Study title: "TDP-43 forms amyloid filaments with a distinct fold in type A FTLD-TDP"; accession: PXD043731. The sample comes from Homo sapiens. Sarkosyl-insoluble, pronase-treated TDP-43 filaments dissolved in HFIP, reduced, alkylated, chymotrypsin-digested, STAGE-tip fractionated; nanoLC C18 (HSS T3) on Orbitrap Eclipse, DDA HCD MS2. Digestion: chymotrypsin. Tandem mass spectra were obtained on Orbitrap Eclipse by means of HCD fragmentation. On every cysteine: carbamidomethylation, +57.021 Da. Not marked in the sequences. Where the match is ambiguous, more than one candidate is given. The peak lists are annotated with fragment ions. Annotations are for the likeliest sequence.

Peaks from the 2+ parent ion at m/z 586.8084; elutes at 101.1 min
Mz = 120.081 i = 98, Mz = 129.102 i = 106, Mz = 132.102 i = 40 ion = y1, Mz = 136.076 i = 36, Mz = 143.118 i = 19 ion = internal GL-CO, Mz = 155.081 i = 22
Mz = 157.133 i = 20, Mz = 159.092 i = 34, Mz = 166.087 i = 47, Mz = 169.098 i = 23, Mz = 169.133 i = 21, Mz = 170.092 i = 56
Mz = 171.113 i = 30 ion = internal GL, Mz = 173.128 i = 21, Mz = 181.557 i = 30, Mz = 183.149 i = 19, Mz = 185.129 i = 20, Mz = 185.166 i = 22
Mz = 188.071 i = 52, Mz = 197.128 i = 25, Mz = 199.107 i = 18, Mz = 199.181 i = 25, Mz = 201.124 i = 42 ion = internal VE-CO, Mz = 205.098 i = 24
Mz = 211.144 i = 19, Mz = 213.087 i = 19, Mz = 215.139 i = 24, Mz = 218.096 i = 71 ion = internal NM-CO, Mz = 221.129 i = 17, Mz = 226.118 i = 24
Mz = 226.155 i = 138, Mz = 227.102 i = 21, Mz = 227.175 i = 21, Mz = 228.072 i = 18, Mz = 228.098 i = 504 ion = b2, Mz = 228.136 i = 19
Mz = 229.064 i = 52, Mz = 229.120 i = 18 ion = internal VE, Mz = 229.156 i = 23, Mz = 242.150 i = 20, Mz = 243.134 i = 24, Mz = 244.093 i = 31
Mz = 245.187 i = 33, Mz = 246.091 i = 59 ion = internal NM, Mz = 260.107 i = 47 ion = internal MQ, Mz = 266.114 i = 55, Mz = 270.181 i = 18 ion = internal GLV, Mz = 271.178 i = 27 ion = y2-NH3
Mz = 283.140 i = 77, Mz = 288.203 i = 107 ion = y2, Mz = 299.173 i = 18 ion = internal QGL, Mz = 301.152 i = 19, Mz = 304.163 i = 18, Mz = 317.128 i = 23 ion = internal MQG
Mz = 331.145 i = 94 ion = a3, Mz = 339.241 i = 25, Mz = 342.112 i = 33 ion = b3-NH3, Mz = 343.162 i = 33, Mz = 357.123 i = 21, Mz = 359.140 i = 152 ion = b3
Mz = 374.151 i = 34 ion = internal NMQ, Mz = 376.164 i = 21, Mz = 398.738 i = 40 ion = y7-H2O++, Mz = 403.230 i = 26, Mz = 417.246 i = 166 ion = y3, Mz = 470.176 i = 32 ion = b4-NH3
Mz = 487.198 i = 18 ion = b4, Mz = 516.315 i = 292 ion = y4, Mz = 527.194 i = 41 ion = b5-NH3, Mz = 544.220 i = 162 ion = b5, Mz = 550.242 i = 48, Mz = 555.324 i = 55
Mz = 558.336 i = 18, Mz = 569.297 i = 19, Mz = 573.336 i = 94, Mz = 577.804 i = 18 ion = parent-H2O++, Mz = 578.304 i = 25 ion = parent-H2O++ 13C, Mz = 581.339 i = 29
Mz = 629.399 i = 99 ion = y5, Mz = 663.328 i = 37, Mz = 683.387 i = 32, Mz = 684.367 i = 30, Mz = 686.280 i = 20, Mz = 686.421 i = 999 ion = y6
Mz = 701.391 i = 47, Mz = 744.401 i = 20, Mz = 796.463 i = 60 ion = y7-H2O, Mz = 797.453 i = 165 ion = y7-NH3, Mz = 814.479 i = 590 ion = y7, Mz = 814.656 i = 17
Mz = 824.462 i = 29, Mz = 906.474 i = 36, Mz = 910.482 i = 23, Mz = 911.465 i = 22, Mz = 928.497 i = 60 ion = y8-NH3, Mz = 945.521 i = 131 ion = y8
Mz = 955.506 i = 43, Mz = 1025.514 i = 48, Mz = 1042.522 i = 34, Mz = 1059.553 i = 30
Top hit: (+42.01)-ANMQGLVERL
Confidence: 99%
Modifications: acetylation on the N-terminus | Elemental formula: C49H85N15O16S | Precursor mass error: +0.3 ppm | Explained intensity: 65% | Backbone bonds with an ion: 8 of 9 | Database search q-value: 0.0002 | From protein: Adenylyl cyclase-associated protein 2 (CAP2, P40123) | Taxon: Homo sapiens | Residues whose order the peaks leave open: A1-N2